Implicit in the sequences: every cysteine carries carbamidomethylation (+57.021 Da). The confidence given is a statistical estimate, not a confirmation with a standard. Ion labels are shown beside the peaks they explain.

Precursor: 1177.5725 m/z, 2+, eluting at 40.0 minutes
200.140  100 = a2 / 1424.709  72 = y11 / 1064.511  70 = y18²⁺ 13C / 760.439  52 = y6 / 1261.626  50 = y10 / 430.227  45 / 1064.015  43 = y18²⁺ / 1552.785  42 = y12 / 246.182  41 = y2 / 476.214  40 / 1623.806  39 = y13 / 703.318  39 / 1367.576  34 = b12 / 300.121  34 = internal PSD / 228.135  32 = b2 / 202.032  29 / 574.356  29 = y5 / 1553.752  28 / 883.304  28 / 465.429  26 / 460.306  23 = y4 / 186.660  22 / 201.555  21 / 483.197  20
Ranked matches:
  NIPSDGFAQYCNNIWNTIVK (99%)
Chemical formula: C105H156N28O32S
Calculated mass: 2353.1161 Da
Mass error: +6.1 ppm
Explained intensity: 69%
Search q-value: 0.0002

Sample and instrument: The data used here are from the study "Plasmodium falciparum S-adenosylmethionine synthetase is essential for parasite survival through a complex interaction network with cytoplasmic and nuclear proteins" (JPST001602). The protease used was trypsin. Precursors were fragmented using HCD.